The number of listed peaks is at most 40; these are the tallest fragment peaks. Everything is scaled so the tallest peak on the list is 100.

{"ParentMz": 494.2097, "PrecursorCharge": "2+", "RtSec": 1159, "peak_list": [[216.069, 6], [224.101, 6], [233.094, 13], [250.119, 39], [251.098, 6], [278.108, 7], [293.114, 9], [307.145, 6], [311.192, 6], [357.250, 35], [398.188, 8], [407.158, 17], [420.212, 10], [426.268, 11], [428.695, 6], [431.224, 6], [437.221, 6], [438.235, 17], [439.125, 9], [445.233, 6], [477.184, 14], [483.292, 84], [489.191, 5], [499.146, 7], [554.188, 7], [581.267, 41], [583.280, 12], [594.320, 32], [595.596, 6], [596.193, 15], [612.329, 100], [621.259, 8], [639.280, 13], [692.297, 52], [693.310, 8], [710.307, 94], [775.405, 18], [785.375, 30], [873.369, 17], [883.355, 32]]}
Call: NYEGS[+79.9663]PIK
Certainty: 99%
Mass error: -6.3 ppm
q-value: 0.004
Source protein: Nucleophosmin (NPM1, P06748)
Organism: Homo sapiens
Neutral mass: 986.405 Da
Residues whose order the peaks leave open: G4-S5, P6-K8
Fragment assignments: 612.33 is y6-H3PO4; 710.31 is y6; 483.29 is y5-H3PO4; 692.30 is y6-H2O; 581.27 is y5; 250.12 is a2; 357.25 is y3; 775.41 is y7-H3PO4; 873.37 is y7; 407.16 is b3; 426.27 is y4-H3PO4; 293.11 is int YE; 278.11 is b2

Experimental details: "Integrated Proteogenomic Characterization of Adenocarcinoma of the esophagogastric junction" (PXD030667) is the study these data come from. The sample is from Homo sapiens. Protease used: trypsin. Spectrometer: autoflex.